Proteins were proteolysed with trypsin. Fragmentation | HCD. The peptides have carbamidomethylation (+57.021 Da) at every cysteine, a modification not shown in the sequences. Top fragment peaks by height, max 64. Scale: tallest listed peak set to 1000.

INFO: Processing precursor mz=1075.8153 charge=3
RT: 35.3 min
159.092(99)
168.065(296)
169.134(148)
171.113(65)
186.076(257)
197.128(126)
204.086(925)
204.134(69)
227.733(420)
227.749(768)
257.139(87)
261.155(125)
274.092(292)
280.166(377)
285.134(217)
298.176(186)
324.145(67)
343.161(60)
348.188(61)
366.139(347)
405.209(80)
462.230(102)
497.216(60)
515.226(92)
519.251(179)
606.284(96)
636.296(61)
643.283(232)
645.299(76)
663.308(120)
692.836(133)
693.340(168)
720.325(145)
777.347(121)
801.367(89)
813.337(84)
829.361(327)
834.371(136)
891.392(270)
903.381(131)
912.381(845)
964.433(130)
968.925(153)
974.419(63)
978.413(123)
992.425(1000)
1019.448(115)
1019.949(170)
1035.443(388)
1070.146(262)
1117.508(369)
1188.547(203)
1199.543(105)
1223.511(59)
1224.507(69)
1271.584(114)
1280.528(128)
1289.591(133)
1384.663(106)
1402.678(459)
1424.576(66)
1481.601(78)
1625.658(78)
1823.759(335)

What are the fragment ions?
159.092 imm. W | 169.134 int. PV-CO | 197.128 int. PV | 204.134 y2 | 257.139 a2 | 261.155 y3 | 280.166 int. PVT-H2O | 285.134 b2 | 298.176 int. PVT | 343.161 int. PTGS | 348.188 y4 | 405.209 y5 | 462.230 y6 | 497.216 b4-H2O | 515.226 b4 | 519.251 y7 | 606.284 y8 | 636.296 b10-H2O++ | 643.283 b5 | 645.299 b10++ | 663.308 y9 | 692.836 b11-H2O++ | 693.340 b11-H2O++ isotope | 720.325 y10 | 777.347 y11 | 801.367 a6 | 813.337 y23++ | 829.361 b6 | 834.371 y12 | 891.392 y13 | 903.381 y25-H2O++ | 912.381 y25++ | 964.433 a7 | 968.925 y26++ | 974.419 b7-H2O | 992.425 b7 | 1019.448 y27++ | 1019.949 y27++ isotope | 1035.443 y15 | 1070.146 precursor-NH3+++ | 1117.508 y29++ | 1188.547 b9 | 1223.511 y17 | 1224.507 y17 isotope | 1271.584 b10-H2O | 1280.528 y18 | 1289.591 b10 | 1384.663 b11-H2O | 1402.678 b11 | 1424.576 y20 | 1481.601 y21 | 1625.658 y23 | 1823.759 y25

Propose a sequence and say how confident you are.
- HFTEQWYPVTLPTGSGGSGGMGSGGGGGSGGGSGGK (0.99)

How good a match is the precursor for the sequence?
m/z (calc) = 1075.8145; error = +0.7 ppm.